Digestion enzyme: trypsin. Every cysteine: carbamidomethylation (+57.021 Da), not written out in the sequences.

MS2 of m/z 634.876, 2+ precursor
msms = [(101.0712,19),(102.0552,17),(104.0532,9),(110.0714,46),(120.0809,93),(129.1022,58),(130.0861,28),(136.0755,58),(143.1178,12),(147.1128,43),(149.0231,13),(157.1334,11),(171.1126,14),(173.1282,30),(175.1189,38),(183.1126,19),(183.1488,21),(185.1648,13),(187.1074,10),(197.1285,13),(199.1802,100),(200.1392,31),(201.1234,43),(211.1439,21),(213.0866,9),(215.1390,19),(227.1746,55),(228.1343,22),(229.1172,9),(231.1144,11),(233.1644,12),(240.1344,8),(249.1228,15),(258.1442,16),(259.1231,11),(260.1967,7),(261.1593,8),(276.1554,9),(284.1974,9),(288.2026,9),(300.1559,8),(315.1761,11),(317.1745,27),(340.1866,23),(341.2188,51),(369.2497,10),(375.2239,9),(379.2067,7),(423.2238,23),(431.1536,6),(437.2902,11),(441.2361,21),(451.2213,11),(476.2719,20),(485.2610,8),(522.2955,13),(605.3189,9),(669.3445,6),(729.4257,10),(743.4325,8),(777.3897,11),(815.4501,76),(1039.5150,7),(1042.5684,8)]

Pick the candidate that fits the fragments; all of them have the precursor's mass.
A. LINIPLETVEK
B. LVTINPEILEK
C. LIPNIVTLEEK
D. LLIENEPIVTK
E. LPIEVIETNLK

Which one? A, LINIPLETVEK.

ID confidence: 0.99
Assigned peaks: 199.1802 -> a_2, 815.4501 -> y_7, 129.1022 -> y_1-H2O, 227.1746 -> b_2, 341.2188 -> b_3, 147.1128 -> y_1, 130.0861 -> y_1-NH3, 340.1866 -> internal PLE, 441.2361 -> internal PLET, 476.2719 -> y_4, 102.0552 -> imm(E), 258.1442 -> y_2-H2O, 276.1554 -> y_2, 375.2239 -> y_3, 605.3189 -> y_5, 1042.5684 -> y_9, 669.3445 -> internal PLETVE